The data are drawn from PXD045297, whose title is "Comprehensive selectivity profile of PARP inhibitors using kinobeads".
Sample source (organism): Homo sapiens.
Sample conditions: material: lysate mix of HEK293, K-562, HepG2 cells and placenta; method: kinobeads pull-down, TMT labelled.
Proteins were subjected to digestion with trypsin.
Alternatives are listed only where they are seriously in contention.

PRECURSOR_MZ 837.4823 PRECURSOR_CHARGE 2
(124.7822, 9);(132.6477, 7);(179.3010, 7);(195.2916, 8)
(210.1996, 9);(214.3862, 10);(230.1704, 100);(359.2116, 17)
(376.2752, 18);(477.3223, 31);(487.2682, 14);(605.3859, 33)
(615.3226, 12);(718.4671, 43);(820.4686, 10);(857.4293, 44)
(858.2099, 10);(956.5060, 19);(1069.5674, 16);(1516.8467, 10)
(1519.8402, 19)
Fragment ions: 230.17: intact tag, 857.43: b5, 718.47: y4, 605.39: y3, 477.32: y2, 956.51: b6, 376.28: y1, 359.21: b1, 1069.57: b7, 487.27: b2, 615.32: b3
Candidate: [TMT6plex]-EQQNQVLQTK[TMT6plex] (confidence 99%)
Mods: a TMT 6/10/11-plex tag on the N-terminus and a TMT 6/10/11-plex tag on K10
Molecular formula: C66[13C]8H126N18[15N]2O23
Precursor error: -0.8 ppm
Intensity explained: 78%
Observed mass: 1672.950 Da
Specificity: one end was not made by the enzyme